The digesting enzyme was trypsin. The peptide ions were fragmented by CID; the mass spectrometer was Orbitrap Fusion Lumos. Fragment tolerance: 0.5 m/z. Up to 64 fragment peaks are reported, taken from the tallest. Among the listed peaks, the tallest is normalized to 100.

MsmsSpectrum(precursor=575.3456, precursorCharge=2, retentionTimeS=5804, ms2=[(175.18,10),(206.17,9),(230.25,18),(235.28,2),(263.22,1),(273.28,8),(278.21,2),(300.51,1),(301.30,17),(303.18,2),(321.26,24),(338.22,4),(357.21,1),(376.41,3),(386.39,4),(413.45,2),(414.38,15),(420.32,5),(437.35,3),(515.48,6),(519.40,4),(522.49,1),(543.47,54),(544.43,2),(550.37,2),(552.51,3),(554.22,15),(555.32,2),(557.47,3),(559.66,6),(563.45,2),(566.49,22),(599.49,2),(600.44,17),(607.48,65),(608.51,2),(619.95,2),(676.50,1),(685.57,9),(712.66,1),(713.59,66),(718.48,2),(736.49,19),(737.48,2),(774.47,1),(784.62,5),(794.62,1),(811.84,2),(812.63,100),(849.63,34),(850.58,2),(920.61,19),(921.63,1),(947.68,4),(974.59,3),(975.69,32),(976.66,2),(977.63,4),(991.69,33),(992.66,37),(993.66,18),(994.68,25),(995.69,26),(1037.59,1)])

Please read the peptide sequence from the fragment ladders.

Given a precursor m/z of 575.3456 and a charge of 2+, the neutral mass equals 1148.677 Da.

Beginning at water plus a proton (19.018), read the y ions from the C-terminus:
y1 175.18: +156.16 = R
y2 338.22: +163.04 = Y
y3 437.35: +99.13 = V
y4 550.37: +113.02 = L/I
y5 607.48: +57.11 = G
y6 736.49: +129.01 = E
y7 849.63: +113.14 = L/I
MH+ - last y ion: 300.05 = A with the terminal +229.16

b series (read from the N-terminus; start 1.007, a proton):
b1 301.30: +300.29 = A with the terminal +229.16
b2 414.38: +113.08 = L/I
b3 543.47: +129.09 = E
b4 600.44: +56.97 = G
b5 713.59: +113.15 = L/I
b6 812.63: +99.04 = V
b7 975.69: +163.06 = Y
Delta (MH+ - H2O - last b): 155.98 = R

Matched to (tmt)-ALEGLVYR, 1148.676 Da calc. These steps cannot tell L from I.

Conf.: 0.99
Interpreted peaks: b6 at 812.63; b5 at 713.59; y5 at 607.48; b3 at 543.47; y7 at 849.63; b7 at 975.69; y2-NH3 at 321.26; prec-H2O++ at 566.49; y6 at 736.49; b1 at 301.30; b4 at 600.44; b2 at 414.38; y1 at 175.18; a5 at 685.57; a1 at 273.28; a3 at 515.48; a6 at 784.62; y3-NH3 at 420.32; y2 at 338.22; a7 at 947.68; a2 at 386.39; y3 at 437.35; y6-H2O at 718.48; b3 13C at 544.43; y4 at 550.37; b7 13C at 976.66; y7 13C at 850.58; y6 13C at 737.48; y5 13C at 608.51